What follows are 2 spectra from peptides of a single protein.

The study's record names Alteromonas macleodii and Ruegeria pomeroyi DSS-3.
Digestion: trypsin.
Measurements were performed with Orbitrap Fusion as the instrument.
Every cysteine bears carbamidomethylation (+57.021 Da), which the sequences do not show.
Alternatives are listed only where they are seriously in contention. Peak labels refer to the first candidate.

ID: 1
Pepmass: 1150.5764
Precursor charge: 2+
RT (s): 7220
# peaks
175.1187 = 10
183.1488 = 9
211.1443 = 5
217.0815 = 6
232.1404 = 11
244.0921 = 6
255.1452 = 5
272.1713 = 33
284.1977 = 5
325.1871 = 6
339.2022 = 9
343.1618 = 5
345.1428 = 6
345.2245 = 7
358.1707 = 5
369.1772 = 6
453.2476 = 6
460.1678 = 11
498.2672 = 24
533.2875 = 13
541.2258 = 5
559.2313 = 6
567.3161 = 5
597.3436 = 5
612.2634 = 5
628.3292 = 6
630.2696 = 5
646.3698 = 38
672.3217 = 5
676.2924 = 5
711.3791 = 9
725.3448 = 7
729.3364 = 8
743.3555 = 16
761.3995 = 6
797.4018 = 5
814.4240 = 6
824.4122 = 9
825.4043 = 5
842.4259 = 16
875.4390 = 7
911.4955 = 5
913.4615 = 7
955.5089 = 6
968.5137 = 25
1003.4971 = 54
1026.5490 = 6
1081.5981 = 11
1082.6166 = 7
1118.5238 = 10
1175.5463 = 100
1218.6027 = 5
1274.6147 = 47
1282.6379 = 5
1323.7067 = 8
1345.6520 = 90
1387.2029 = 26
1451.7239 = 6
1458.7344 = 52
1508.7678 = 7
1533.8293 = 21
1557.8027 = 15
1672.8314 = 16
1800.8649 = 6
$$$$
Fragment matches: y1 = 175.1187 | internal SE = 217.0815 | y2 = 232.1404 | internal QD = 244.0921 | b3 = 284.1977 | internal QDV = 343.1618 | internal SEQ = 345.1428 | y3 = 345.2245 | internal SEQD = 460.1678 | y5 = 533.2875 | b6 = 628.3292 | y6 = 646.3698 | b7-H2O = 725.3448 | b7 = 743.3555 | y7 = 761.3995 | a8 = 814.4240 | b8-H2O = 824.4122 | b8-NH3 = 825.4043 | b8 = 842.4259 | y8 = 875.4390 | b9 = 955.5089 | y10 = 1003.4971 | b10 = 1026.5490 | y11 = 1118.5238 | y12 = 1175.5463 | y13 = 1274.6147 | y14 = 1345.6520 | y15 = 1458.7344 | y16 = 1557.8027 | y17 = 1672.8314
Hits:
1. LGLSEQDVIAVGDGANDLGMLGR | 99%

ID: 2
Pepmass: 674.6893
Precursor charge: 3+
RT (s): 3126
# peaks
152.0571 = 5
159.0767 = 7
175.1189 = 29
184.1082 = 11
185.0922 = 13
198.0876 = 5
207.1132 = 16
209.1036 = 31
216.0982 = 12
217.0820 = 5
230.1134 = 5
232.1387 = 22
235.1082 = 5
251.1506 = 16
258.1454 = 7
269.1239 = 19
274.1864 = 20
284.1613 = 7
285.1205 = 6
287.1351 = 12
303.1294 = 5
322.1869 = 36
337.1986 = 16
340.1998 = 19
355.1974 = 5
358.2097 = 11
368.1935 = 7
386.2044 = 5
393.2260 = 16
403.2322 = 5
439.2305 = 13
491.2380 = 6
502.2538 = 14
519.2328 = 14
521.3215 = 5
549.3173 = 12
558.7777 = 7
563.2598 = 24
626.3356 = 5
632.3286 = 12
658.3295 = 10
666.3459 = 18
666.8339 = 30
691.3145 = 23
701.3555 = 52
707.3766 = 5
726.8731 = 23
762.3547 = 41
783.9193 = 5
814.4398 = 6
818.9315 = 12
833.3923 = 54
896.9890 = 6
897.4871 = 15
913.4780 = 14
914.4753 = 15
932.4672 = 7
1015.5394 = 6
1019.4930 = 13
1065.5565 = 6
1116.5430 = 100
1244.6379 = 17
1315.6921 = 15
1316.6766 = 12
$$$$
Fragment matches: internal GT = 159.0767 | y1 = 175.1189 | internal PS = 185.0922 | internal GTG-H2O = 198.0876 | internal HA = 209.1036 | internal GTG = 216.0982 | b3 = 230.1134 | internal LH = 251.1506 | internal TGV = 258.1454 | b4-H2O = 269.1239 | y2 = 274.1864 | internal PSV = 284.1613 | b4 = 287.1351 | internal ALH = 322.1869 | internal HAK = 337.1986 | internal PSVA = 355.1974 | a5 = 358.2097 | b5-H2O = 368.1935 | b5 = 386.2044 | internal ALHA = 393.2260 | y3 = 403.2322 | b6-H2O = 439.2305 | y10^2 = 558.7777 | y4 = 563.2598 | y5 = 691.3145 | b8 = 707.3766 | y13^2 = 726.8731 | y6 = 762.3547 | y15^2 = 818.9315 | y7 = 833.3923 | y17^2 = 896.9890 | y8 = 932.4672 | y9 = 1019.4930 | y10 = 1116.5430 | y11 = 1244.6379 | y12 = 1315.6921
Hits:
1. AGTGVALHAKPSVAAQCEVR | 99%

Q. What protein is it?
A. Phosphoserine phosphatase (serB-2, Q5LN59, Ruegeria pomeroyi).

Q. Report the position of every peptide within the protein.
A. LGLSEQDVIAVGDGANDLGMLGR (237-259), AGTGVALHAKPSVAAQCEVR (260-279).

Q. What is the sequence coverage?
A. They account for 43 of the protein's 302 residues (14%).